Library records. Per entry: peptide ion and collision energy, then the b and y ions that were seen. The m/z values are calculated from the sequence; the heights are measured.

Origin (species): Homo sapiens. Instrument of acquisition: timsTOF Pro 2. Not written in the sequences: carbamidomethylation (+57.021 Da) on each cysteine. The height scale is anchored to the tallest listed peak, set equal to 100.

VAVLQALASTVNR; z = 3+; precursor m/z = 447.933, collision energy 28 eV
270.181	65	b3
388.230	77	y3
489.278	100	y4
511.324	61	b5
576.310	59	y5
582.361	56	b6
647.347	64	y6
760.431	45	y7
831.468	35	y8
959.527	56	y9

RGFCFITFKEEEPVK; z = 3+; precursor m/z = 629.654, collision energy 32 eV
343.234	84	y3
472.277	100	y4
521.229	62	b4
601.319	88	y5
668.297	42	b5
730.362	68	y6
772.864	64	b12²⁺
781.381	37	b6
821.390	5	b13²⁺
837.416	17	y13²⁺
858.457	98	y7
870.924	95	b14²⁺
882.429	32	b7
1005.525	61	y8
1029.497	36	b8
1106.573	32	y9

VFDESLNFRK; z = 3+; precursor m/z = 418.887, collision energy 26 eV
282.666	96	y4²⁺
303.214	61	y2
339.208	81	y5²⁺
382.724	93	y6²⁺
447.246	100	y7²⁺
504.759	56	y8²⁺
564.325	62	y4
578.293	93	y9²⁺
677.409	36	y5
764.441	53	y6
893.484	30	y7
1008.511	57	y8

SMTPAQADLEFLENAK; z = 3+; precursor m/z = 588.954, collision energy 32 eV
320.127	84	b3
332.193	92	y3
461.235	61	y4
488.217	38	b5
574.320	100	y5
616.276	45	b6
687.313	43	b7
721.388	98	y6
802.340	61	b8
850.430	62	y7
915.424	75	b9
963.515	58	y8
1078.542	32	y9
1149.579	65	y10
1277.637	33	y11

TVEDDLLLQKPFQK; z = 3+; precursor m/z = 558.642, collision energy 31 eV
422.240	34	y3
445.193	64	b4
501.311	53	y8²⁺
519.293	100	y4
557.853	41	y9²⁺
560.220	58	b5
615.366	88	y10²⁺
647.388	56	y5
672.880	46	y11²⁺
673.304	44	b6
737.401	65	y12²⁺
764.406	25	b13²⁺
775.446	62	y6
786.388	52	b7
786.935	65	y13²⁺
888.530	96	y7
1001.614	41	y8
1114.698	21	y9

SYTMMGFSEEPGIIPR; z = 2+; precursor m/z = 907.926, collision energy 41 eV
251.103	59	b2
272.172	47	y2
352.150	67	b3
385.256	64	y3
483.191	95	b4
614.231	73	b5
652.414	100	y6
671.253	56	b6
781.457	95	y7
818.321	33	b7
910.499	27	y8
997.531	69	y9
1144.600	56	y10
1163.438	44	b10
1201.621	51	y11
1332.662	31	y12
1430.597	36	b13
1463.702	12	y13

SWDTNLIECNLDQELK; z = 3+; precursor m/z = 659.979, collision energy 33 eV
274.119	93	b2
389.146	96	b3
517.298	85	y4
604.236	77	b5
632.325	57	y5
717.320	100	b6
745.409	80	y6
830.404	51	b7
859.452	86	y7
1019.483	42	y8
1148.525	54	y9

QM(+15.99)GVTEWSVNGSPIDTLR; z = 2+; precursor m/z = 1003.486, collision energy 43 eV
276.101	73	b2
288.203	65	y2
389.251	69	y3
504.278	100	y4
714.414	82	y6
848.361	79	b7
858.468	52	y8

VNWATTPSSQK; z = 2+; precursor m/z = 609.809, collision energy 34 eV
362.203	100	y3
400.198	35	b3
471.235	33	b4
546.288	41	y5
572.283	31	b5
647.336	100	y6
748.384	15	y7
819.421	44	y8
1005.500	15	y9

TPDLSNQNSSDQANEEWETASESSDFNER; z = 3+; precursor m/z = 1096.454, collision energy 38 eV
304.162	47	y2
418.204	84	y3
565.273	55	y4
621.765	60	y11²⁺
628.294	56	b6
680.300	89	y5
686.287	70	y12²⁺
756.352	71	b7
767.332	65	y6
779.326	54	y13²⁺
843.848	82	y14²⁺
854.364	100	y7
870.395	69	b8
965.390	44	y16²⁺
983.406	59	y8
1044.459	44	b10
1064.938	86	y18²⁺
1070.438	50	y9
1141.476	42	y10
1165.968	98	y20²⁺
1209.484	74	y21²⁺
1242.523	77	y11
1287.545	26	b12
1330.534	19	y23²⁺
1358.582	44	b13
1472.625	52	b14

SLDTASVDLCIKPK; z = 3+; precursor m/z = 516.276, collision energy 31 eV
316.150	41	b3
372.261	62	y3
437.247	38	y7²⁺
485.345	25	y4
486.781	71	y8²⁺
530.297	49	y9²⁺
565.816	100	y10²⁺
616.339	27	y11²⁺
645.375	48	y5
673.853	55	y12²⁺
674.336	31	b7
758.459	38	y6
789.362	32	b8
873.486	37	y7
972.555	22	y8
1059.587	27	y9
1130.624	17	y10

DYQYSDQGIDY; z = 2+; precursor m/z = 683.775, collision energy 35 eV
279.098	19	b2
297.108	58	y2
407.156	80	b3
467.214	37	y4
570.219	47	b4
657.251	27	b5
710.299	38	y6
772.278	28	b6
797.331	35	y7
957.358	100	b8
1070.443	38	b9
1088.453	31	y9